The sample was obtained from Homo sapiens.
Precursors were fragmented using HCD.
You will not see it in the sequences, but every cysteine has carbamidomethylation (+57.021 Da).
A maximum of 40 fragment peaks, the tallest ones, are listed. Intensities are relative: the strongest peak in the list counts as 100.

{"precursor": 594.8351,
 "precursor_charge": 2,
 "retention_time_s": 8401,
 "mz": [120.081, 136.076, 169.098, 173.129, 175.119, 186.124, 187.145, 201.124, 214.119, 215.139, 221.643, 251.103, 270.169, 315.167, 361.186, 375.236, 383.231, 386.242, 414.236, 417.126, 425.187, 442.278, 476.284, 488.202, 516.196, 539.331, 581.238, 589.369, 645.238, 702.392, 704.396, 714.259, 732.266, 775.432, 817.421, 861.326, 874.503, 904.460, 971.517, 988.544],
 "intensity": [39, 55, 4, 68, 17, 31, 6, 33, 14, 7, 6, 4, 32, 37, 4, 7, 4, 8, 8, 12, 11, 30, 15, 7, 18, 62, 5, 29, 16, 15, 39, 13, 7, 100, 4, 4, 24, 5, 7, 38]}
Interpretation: SLNVADLTSLR, 0.99
Formula: C50H89N15O18
Theoretical neutral mass: 1187.6510 Da
Explained intensity: 58%
Protein match: Proteasome activator complex subunit 2 (PSME2, Q9UL46)
Residues: 51-61
Species: Homo sapiens
Peak assignments: 175.12 [y(1)], 375.24 [y(3)], 476.28 [y(4)], 589.37 [y(5)], 704.40 [y(6)], 775.43 [y(7)], 874.50 [y(8)], 988.54 [y(9)], 201.12 [b(2)], 315.17 [b(3)], 414.24 [b(4)], 971.52 [y(9)-NH3], 173.13 [a(2)], 386.24 [a(4)], 186.12 [internal NV-CO], 187.15 [internal LT-CO], 214.12 [internal NV], 215.14 [internal LT]